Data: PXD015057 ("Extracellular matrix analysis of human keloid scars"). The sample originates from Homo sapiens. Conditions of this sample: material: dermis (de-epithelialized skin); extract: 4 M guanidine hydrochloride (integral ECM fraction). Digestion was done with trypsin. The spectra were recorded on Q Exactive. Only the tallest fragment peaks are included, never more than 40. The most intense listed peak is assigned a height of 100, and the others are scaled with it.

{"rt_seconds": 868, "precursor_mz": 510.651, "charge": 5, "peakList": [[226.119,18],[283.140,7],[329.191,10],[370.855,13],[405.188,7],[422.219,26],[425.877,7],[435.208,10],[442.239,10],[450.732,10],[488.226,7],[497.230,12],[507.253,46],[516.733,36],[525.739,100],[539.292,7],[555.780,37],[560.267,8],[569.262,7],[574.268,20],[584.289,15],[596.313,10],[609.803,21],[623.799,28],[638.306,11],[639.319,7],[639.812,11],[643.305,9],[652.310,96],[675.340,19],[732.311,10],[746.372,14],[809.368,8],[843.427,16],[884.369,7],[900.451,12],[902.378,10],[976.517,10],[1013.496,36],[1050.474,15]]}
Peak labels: nothing assigned
Leading candidate: unidentified
Neutral mass: 2548.219 Da